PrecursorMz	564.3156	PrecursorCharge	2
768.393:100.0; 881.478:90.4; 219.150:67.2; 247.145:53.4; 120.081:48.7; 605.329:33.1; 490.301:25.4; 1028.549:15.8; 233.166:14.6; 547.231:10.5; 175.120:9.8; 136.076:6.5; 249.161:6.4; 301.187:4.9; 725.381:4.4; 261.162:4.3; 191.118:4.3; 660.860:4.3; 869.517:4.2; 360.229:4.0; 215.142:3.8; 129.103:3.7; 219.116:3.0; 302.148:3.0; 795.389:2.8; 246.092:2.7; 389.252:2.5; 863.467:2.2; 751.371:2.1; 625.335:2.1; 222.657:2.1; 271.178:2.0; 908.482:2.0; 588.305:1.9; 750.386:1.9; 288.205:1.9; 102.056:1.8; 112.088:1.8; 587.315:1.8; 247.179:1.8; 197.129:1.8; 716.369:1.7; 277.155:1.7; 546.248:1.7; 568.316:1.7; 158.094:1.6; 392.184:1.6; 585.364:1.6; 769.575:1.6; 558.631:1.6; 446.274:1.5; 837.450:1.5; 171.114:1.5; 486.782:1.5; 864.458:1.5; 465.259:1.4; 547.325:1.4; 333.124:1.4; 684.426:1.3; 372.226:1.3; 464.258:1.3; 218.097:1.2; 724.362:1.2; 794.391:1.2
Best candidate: VFIYDTTLR [90%]
Modifications: none
Chemical formula: C53H82N12O15
Error: +12.7 ppm
Intensity explained: 86%
Backbone bonds with an ion: 8 of 8
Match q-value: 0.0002
Residues the ladder does not order: none
Peaks accounted for:
y1: 175.120
y2: 288.205
y3: 389.252
y4: 490.301
y5: 605.329
y6: 768.393
y7: 881.478
y8: 1028.549
b2: 247.145
b3: 360.229
y1-NH3: 158.094
y2-NH3: 271.178
y3-NH3: 372.226
y5-H2O: 587.315
y5-NH3: 588.305
y6-H2O: 750.386
y6-NH3: 751.371
y7-H2O: 863.467
y7-NH3: 864.458
a2: 219.150
int. TL-H2O: 197.129
int. TL: 215.142
int. FI-CO: 233.166
int. IY-CO: 249.161
int. FI: 261.162
int. IY: 277.155
int. IYD: 392.184
Imm-R-NH3: 112.088
Imm-F: 120.081
Imm-Y: 136.076

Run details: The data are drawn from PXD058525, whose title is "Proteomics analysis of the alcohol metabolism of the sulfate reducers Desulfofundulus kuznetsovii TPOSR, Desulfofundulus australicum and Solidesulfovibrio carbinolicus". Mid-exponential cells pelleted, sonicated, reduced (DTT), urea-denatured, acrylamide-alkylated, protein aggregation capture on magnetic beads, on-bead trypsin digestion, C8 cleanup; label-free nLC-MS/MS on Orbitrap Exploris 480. Enzymatic digestion was performed using trypsin. The peptide ions were fragmented by HCD; the mass spectrometer was Orbitrap Exploris 480.